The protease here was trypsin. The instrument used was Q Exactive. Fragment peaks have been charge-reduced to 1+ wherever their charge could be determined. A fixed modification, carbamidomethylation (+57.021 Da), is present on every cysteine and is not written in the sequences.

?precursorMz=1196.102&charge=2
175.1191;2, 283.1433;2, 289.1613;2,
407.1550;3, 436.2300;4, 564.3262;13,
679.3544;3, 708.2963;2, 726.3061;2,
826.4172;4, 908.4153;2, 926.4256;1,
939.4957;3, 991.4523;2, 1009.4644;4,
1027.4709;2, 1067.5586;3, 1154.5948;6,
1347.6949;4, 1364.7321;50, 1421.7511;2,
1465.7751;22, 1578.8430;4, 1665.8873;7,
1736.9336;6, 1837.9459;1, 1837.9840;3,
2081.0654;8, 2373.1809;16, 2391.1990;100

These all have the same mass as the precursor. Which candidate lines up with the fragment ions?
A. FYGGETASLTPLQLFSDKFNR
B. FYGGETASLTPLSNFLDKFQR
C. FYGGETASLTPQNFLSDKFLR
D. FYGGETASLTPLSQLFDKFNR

Candidate D. How many b and y ions match? 16 for A, 13 for B, 11 for C and 19 for D.

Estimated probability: 99%
Fragment matches:
  175.1191 y1
  283.1433 a2
  289.1613 y2
  407.1550 YGGE internal
  436.2300 y3
  564.3262 y4
  679.3544 y5
  708.2963 b7-H2O
  726.3061 b7
  826.4172 y6
  908.4153 b9-H2O
  926.4256 b9
  939.4957 y7
  1009.4644 b10-H2O
  1027.4709 b10
  1067.5586 y8
  1154.5948 y9
  1347.6949 y11-NH3
  1364.7321 y11
  1465.7751 y12
  1578.8430 y13
  1665.8873 y14
  1736.9336 y15
  1837.9840 y16
  2081.0654 y19
  2391.1990 p